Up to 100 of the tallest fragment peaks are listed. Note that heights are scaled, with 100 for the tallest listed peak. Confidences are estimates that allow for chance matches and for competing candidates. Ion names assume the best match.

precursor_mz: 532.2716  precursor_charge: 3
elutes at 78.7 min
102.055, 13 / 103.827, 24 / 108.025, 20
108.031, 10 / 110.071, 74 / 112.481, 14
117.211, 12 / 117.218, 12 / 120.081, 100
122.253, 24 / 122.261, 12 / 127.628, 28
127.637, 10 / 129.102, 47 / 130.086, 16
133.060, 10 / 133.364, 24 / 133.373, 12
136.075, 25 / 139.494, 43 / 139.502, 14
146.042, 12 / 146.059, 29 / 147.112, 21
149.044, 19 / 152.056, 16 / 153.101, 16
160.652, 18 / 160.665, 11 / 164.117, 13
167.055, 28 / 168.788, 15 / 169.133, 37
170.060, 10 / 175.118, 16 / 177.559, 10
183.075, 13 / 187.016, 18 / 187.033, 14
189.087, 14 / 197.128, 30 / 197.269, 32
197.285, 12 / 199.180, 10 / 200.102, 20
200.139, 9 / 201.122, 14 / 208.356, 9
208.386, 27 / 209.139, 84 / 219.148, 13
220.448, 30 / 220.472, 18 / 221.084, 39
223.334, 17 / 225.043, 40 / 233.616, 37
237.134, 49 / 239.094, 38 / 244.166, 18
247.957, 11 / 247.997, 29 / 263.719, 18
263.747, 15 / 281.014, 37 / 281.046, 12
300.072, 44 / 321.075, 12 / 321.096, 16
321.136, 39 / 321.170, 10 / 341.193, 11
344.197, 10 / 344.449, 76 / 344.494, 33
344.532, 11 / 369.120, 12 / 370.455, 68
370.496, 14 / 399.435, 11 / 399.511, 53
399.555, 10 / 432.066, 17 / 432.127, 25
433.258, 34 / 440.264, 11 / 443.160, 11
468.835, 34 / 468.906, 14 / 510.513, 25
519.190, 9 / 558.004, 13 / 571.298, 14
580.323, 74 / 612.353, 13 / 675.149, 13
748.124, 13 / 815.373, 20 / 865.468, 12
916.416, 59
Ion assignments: 102.055 immonium E; 110.071 immonium H; 120.081 immonium F; 129.102 y_1-H2O; 130.086 y_1-NH3; 147.112 y_1; 209.139 a_2; 237.134 b_2; 341.193 y_3; 344.197 int(PVF); 433.258 b_4; 440.264 y_4; 571.298 y_5; 580.323 b_5; 815.373 y_7; 916.416 y_8
Rank 1: HVPVFVTDEMVGHK - 0.99
PTMs: none | Precursor error: -2.7 ppm | Share of listed intensity explained: 27% | Bonds covered: 9 of 13 | Cleavage: one end was not made by the enzyme | Order taken from the database: H1-V2, P3-V4, D8-E9, G12-H13

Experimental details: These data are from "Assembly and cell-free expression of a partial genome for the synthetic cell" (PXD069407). Recorded for this sample: material: cell-free expression reaction (PURE system); time: 16 h at 37 °C; extract: tryptic digest. Proteolysis was carried out with trypsin. Run on Q Exactive.